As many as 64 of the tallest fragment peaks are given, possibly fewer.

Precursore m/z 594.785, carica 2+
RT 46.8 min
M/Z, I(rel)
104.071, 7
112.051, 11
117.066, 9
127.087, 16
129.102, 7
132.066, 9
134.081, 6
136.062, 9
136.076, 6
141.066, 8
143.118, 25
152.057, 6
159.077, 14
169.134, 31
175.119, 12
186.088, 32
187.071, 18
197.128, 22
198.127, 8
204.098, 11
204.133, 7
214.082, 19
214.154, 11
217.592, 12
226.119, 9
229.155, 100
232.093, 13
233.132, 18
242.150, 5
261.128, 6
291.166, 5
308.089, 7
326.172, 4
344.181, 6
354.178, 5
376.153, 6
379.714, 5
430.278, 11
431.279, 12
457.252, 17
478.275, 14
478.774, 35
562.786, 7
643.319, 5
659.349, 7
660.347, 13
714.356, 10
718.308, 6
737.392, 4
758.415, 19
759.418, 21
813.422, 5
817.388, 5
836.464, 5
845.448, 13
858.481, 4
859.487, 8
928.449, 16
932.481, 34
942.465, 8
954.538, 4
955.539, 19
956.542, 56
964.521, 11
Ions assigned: y1 at 175.119, b2-64 at 197.128, a2 at 233.132, b2 at 261.128, b3 at 376.153, y4 at 457.252, prec-64^2+ at 562.786, y5 at 643.319, y6 at 714.356, y7 at 813.422, y8 at 928.449
Leading candidate: M(ox)IDVAE(cam)PGQR (0.40)

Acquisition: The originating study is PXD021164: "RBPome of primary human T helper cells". The sample was obtained from Homo sapiens. The study maps RNA-binding proteins (the RBPome) of primary T helper cells by UV crosslinking followed by oligo-dT RNA interactome capture and orthogonal organic phase separation. This human RNA interactome capture subset compares UV-crosslinked with non-crosslinked CD4+ T cell blasts cultured under TH0 conditions from separate donors, plus one induced regulatory T cell sample. UV crosslinking, oligo-dT capture, RNase A elution, acetone precipitation, urea denaturation, reduction/alkylation, Lys-C/trypsin digestion, C18 StageTip; EASY-nLC 1000, 50 cm C18 column, 100-min gradient, Q Exactive HF-X, DDA top 12 HCD, positive mode. Recorded for this sample: material: CD4+ T helper cells (TH0 culture); treatment: UV crosslinking; extract: oligo-dT RNA interactome capture eluate, RNase treated. Cleavage enzyme: trypsin. The method of fragmentation was HCD.